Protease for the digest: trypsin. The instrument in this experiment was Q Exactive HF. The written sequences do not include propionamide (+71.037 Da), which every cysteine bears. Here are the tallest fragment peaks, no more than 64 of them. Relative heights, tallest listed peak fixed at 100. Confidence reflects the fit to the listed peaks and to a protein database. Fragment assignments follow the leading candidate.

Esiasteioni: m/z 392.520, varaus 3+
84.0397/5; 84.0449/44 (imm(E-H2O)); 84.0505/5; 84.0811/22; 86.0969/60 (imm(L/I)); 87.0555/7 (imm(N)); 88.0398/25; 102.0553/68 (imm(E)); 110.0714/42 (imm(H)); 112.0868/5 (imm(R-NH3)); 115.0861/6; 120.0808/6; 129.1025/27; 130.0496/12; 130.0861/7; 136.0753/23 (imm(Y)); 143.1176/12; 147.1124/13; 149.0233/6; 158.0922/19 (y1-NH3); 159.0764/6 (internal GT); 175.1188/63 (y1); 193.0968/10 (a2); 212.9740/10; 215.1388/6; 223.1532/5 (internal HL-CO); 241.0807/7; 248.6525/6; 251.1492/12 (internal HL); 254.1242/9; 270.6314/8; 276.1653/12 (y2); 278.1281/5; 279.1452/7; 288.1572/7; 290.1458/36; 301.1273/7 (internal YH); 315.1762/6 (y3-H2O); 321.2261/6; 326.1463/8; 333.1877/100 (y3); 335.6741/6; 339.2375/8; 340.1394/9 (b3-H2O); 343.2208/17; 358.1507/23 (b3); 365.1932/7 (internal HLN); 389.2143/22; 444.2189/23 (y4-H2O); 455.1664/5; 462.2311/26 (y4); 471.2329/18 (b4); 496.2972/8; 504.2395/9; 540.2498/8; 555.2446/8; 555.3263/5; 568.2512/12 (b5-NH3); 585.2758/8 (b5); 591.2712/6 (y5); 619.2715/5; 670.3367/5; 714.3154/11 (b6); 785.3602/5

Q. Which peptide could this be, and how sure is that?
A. GYHLNEEGTR - 99%

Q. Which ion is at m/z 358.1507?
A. At m/z 358.1507: b3, corresponding to the first 3 residues (GYH), charge 1+.

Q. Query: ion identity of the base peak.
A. m/z 333.1877 is assigned as y3, that is, the last 3 residues (GTR), charge 1+.

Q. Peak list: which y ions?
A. y1, y2, y3, y4 and y5.